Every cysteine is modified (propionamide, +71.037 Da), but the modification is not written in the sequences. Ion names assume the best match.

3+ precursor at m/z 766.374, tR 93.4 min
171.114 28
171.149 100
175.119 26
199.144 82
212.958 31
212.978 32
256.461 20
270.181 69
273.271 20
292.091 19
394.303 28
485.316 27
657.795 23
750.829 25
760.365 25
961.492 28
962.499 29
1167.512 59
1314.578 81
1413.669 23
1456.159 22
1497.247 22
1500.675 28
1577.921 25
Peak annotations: 171.114 -> int(VA) | 171.149 -> a2 | 175.119 -> y1 | 199.144 -> b2 | 270.181 -> b3 | 657.795 -> y10++ | 750.829 -> y12++ | 760.365 -> y6 | 1167.512 -> y9 | 1314.578 -> y10 | 1413.669 -> y11 | 1500.675 -> y12
Leading candidate: VVAVDAELSVFYEDSVHFDR
P(correct): 0.90
PTMs: none; Chemical formula: C104H153N25O34; Theoretical neutral mass: 2296.1012 Da; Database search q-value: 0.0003; Protein's organism: Bos taurus

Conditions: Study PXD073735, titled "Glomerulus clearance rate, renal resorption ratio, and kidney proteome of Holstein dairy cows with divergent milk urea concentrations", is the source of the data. Sample origin: Bos taurus. Experimental condition: strain: German Holstein; material: kidney cortex and medulla; medium: total mixed ration, 15% crude protein. Enzyme: trypsin. These spectra were measured on Q Exactive HF.